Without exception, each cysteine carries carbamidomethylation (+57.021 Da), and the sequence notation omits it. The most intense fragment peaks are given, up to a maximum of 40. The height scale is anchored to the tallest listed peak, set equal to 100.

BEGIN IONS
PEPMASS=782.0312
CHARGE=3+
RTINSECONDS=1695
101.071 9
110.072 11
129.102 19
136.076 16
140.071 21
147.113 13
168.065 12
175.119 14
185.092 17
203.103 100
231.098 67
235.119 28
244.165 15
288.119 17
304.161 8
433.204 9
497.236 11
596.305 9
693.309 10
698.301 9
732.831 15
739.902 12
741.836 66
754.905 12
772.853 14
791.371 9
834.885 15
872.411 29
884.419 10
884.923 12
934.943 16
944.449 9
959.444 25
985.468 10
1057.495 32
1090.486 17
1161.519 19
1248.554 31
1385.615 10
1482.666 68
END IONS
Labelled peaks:
y1	175.119
y2	304.161
y3	433.204
y7	872.411
y8	959.444
y9	1090.486
y10	1161.519
y11	1248.554
y13	1482.666
y13++	741.836
y14++	791.371
y16++	884.419
y17++	934.943
y18++	985.468
y20++	1057.495
b2	231.098
b3	288.119
y13-H2O++	732.831
a2	203.103
int(SP)	185.092
int(PH)	235.119
int(PVQDEE)	698.301
Q immonium	101.071
H immonium	110.072
y16++ 13C	884.923
Proposed peptide: TEGSTTVSVPHSAMSPVQDEER, near certain
Modified residues: none
Formula: C95H154N28O39S
Calculated mass: 2343.0649 Da
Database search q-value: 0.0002
Neutral mass: 2343.072 Da
Residues the ladder does not order: T1-E2, V7-S8, P10-H11, P16-D19

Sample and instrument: Digestion of the proteins employed trypsin. Instrument for these spectra: Q Exactive HF-X.